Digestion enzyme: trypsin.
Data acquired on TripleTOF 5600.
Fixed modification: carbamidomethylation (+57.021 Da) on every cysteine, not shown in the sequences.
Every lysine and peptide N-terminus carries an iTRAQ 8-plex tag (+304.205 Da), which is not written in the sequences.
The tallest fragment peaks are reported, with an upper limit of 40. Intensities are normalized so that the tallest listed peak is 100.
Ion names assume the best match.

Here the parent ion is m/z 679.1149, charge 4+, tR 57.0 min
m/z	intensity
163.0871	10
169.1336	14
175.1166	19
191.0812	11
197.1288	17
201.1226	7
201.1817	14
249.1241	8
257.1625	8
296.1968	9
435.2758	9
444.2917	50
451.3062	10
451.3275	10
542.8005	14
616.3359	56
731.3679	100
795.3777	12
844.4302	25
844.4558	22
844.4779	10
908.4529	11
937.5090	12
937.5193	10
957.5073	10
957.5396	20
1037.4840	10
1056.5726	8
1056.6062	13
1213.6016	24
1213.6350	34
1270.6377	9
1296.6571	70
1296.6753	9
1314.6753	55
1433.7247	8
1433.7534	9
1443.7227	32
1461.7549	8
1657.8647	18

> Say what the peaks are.
175.1166 (y1 +R) | 444.2917 (y4 +GIV) | 616.3359 (y6 +GD) | 731.3679 (y7 +D) | 844.4558 (y8 +I) | 957.5396 (y9 +L) | 1056.6062 (y10 +V) | 937.5193 (b5) | 542.8005 (b6^2+ +F) | 1213.6350 (b7 +E) | 1314.6753 (b8 +T) | 1461.7549 (b9 +F) | 1657.8647 (b11 +PV) | 257.1625 (y2-NH3) | 1296.6753 (b8-H2O) | 1443.7227 (b9-H2O) | 1433.7534 (a9) | 169.1336 (int PV-CO) | 197.1288 (int PV) | 249.1241 (int TF) | 296.1968 (int PVV)

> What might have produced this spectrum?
{"RMPTFFETFPVVLIDGDGIVR": "almost certain, 99%"}

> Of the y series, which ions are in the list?
y1, y4, y6, y7, y8, y9 and y10.

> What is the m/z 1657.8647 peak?
The identity of the m/z 1657.8647 peak is b11: the first 11 residues (RMPTFFETFPV), charge 1+.

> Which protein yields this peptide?
Photosystem II CP47 reaction center protein (psbB, A0A191UJ98), residues 358 to 378; it is shared, with other genes numbering 3.